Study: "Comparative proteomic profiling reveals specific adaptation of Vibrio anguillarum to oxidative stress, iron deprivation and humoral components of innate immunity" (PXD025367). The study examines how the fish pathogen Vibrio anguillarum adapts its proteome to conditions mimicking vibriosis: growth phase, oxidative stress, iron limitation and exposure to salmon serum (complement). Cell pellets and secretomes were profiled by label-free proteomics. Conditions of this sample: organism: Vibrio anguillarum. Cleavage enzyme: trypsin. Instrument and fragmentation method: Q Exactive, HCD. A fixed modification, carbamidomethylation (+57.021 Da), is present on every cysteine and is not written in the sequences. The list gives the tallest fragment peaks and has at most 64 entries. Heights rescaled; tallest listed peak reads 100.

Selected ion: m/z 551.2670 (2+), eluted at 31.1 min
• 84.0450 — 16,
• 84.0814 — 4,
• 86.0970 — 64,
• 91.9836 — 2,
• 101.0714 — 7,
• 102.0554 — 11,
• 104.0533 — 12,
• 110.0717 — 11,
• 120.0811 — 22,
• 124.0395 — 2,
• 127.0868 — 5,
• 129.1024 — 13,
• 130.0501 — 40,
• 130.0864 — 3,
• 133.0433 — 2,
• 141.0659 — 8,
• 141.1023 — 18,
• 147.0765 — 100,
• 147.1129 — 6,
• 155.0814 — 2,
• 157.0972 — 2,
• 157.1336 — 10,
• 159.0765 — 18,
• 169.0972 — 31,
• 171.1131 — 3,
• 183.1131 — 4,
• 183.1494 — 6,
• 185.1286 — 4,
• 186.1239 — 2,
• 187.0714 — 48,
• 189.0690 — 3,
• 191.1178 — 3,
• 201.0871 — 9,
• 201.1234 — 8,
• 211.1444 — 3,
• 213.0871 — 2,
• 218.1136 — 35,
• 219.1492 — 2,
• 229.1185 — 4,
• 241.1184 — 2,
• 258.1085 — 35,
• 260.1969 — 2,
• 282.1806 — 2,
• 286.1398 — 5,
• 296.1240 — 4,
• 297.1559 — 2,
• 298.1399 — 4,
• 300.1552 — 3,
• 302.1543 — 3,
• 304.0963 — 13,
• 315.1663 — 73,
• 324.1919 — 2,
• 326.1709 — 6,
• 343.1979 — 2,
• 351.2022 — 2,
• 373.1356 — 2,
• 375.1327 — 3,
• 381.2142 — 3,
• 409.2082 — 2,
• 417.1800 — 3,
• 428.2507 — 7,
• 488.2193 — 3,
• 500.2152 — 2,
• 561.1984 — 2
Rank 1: GEAIDGMIPAQ
Confidence in the match: very strong, 99%
Other candidates: none close
Mods: none; Molecular formula: C46H76N12O17S; Precursor error: +2.0 ppm; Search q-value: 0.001; Measured neutral mass: 1100.519 Da; Peptide ends: one end was not made by the enzyme
Ion assignments:
• 84.0450 — 16 imm. E-H2O,
• 84.0814 — 4 ?,
• 86.0970 — 64 imm. L/I,
• 91.9836 — 2 ?,
• 101.0714 — 7 imm. Q,
• 102.0554 — 11 imm. E,
• 104.0533 — 12 imm. M,
• 110.0717 — 11 ?,
• 120.0811 — 22 ?,
• 124.0395 — 2 ?,
• 127.0868 — 5 ?,
• 129.1024 — 13 ?,
• 130.0501 — 40 y1-NH3+,
• 130.0864 — 3 ?,
• 133.0433 — 2 ?,
• 141.0659 — 8 ?,
• 141.1023 — 18 int. PA-CO,
• 147.0765 — 100 y1+,
• 147.1129 — 6 ?,
• 155.0814 — 2 ?,
• 157.0972 — 2 ?,
• 157.1336 — 10 int. AI-CO,
• 159.0765 — 18 a2+,
• 169.0972 — 31 int. PA,
• 171.1131 — 3 ?,
• 183.1131 — 4 ?,
• 183.1494 — 6 int. IP-CO,
• 185.1286 — 4 int. AI,
• 186.1239 — 2 ?,
• 187.0714 — 48 b2+,
• 189.0690 — 3 int. GM,
• 191.1178 — 3 ?,
• 201.0871 — 9 y2-NH3+,
• 201.1234 — 8 int. ID-CO,
• 211.1444 — 3 int. IP,
• 213.0871 — 2 ?,
• 218.1136 — 35 y2+,
• 219.1492 — 2 ?,
• 229.1185 — 4 int. ID,
• 241.1184 — 2 ?,
• 258.1085 — 35 b3+,
• 260.1969 — 2 ?,
• 282.1806 — 2 int. IPA,
• 286.1398 — 5 int. IDG,
• 296.1240 — 4 ?,
• 297.1559 — 2 y3-H2O+,
• 298.1399 — 4 y3-NH3+,
• 300.1552 — 3 int. AID,
• 302.1543 — 3 int. GMI,
• 304.0963 — 13 int. DGM,
• 315.1663 — 73 y3+,
• 324.1919 — 2 ?,
• 326.1709 — 6 ?,
• 343.1979 — 2 ?,
• 351.2022 — 2 ?,
• 373.1356 — 2 ?,
• 375.1327 — 3 ?,
• 381.2142 — 3 ?,
• 409.2082 — 2 ?,
• 417.1800 — 3 int. IDGM,
• 428.2507 — 7 y4+,
• 488.2193 — 3 ?,
• 500.2152 — 2 ?,
• 561.1984 — 2 ?